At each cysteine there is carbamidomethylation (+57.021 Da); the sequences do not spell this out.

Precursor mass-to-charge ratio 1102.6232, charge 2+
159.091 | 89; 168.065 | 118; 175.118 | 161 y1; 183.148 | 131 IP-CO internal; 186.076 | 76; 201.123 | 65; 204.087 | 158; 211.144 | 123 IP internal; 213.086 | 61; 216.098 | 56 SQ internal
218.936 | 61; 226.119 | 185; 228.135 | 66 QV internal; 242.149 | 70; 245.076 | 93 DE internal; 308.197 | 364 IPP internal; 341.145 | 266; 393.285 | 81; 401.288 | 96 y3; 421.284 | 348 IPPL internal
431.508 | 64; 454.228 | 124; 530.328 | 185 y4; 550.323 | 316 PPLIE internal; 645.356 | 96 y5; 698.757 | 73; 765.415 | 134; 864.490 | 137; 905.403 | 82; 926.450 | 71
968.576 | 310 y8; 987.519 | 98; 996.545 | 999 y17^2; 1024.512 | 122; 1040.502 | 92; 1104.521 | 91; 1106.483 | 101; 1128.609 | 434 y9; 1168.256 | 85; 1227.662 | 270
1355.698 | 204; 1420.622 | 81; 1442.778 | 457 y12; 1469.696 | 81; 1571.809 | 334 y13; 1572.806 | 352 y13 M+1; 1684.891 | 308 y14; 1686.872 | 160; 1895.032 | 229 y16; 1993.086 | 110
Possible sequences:
1. VIPPLIESQVCPLIDEILR | confident
Mods: only the fixed ones | Share of listed intensity explained: 62% | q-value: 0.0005 | Precursor neutral mass: 2203.232 Da | Stretches of unproven order: V1-I2, P4-L5, S8-V10, P12-I14

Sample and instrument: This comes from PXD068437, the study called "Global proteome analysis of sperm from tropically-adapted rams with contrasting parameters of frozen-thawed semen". In terms of species, the sample is from Ovis aries. Sample conditions: strain: hair sheep. The protease here was trypsin. Instrument: Q Exactive Plus.